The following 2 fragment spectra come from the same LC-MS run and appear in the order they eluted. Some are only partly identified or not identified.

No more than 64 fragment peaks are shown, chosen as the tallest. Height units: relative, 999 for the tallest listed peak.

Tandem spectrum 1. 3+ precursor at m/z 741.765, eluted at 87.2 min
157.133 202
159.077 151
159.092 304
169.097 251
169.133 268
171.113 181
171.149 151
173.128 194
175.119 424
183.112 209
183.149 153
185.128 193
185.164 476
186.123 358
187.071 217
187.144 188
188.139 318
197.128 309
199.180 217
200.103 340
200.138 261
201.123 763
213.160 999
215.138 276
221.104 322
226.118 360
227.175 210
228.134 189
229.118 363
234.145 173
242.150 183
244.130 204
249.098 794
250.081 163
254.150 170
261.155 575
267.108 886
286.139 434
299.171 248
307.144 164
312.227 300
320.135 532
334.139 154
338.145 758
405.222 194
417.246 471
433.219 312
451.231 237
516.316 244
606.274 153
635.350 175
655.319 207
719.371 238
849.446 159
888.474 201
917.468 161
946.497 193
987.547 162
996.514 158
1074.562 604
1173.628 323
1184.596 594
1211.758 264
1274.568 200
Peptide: EHALLAYTLGVK[+57.0215]QLIVGVNK, 35% / another sequence or form, 65%
Peak annotations:
226.118,b4 2+
244.130,y2-NH3
249.098,b2-H2O
261.155,y2
267.108,b2
320.135,b3-H2O
338.145,b3
417.246,y4
433.219,b4-H2O
451.231,b4
516.316,y5
635.350,b6
1211.758,y11

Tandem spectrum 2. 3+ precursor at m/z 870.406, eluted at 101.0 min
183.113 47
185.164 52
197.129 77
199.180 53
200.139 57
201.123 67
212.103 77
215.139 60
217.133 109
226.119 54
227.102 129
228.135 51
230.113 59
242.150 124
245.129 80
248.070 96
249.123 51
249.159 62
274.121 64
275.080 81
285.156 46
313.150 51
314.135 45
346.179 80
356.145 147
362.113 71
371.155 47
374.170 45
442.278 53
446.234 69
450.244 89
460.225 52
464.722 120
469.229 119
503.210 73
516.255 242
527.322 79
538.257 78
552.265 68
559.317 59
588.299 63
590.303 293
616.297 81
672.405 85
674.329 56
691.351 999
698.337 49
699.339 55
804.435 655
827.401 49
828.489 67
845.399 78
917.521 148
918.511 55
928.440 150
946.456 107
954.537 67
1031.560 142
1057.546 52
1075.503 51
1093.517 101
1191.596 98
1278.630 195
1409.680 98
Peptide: LAGGDWFTSRTSAC[+57.0215]GLFSVC[+57.0215]YPR via the M+1 peak, 40% / another sequence or form, 60%
Peak annotations:
242.150,b3
464.722,y7 2+
928.440,y7

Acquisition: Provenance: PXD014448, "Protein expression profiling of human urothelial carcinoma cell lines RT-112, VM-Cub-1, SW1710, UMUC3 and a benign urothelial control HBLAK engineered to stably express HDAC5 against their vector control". The sample was sourced from Homo sapiens. Sample conditions: strain: UM-UC-3; material: cultured cells; genotype: HDAC5 overexpression (lentiviral); health: urothelial carcinoma; medium: DMEM GlutaMAX with 10% fetal calf serum. Cleaved with trypsin. Mass spectrometer Q Exactive, fragmentation HCD.